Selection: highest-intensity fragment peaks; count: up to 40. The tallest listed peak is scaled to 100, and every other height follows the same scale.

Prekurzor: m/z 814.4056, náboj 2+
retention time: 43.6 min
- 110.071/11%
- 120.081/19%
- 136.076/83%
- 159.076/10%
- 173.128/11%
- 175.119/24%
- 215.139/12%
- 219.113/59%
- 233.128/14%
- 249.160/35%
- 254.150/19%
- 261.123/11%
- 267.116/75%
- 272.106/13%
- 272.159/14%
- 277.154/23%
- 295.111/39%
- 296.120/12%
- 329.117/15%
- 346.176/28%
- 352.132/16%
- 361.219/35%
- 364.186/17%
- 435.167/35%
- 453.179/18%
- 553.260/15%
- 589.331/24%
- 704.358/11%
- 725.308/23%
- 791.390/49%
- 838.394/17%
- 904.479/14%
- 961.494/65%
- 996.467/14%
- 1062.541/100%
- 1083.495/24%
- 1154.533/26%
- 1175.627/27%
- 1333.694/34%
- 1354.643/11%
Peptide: YMGTITGISDLDSVR [0.99]
Modified residues: none
Elemental formula: C69H114N18O25S
Calculated mass: 1626.7923 Da
Bond coverage: 11 of 14
Precursor neutral mass: 1626.797 Da
Order taken from the database: Y1-M2, L11-D12, S13-V14
Peak assignments:
mz,ion
136.076,imm. Y
159.076,internal-GT
175.119,y1
215.139,internal-TI
254.150,internal-GTI-H2O
267.116,a2
272.159,internal-GTI
295.111,b2
352.132,b3
361.219,y3
435.167,b4-H2O
453.179,b4
589.331,y5
704.358,y6
791.390,y7
904.479,y8
961.494,y9
1062.541,y10
1175.627,y11
1333.694,y13

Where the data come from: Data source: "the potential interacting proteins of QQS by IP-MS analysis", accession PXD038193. The sample comes from Arabidopsis thaliana. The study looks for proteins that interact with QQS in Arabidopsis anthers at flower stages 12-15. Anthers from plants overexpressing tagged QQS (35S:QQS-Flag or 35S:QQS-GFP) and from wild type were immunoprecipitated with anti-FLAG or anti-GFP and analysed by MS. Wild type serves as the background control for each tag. Experimental condition: material: anthers; time: flower stage 12-15; genotype: QQS overexpression (35S:QQS-Flag); extract: anti-FLAG immunoprecipitation. Peptides were produced with trypsin as the protease. Instrument: LTQ (fragmentation by HCD).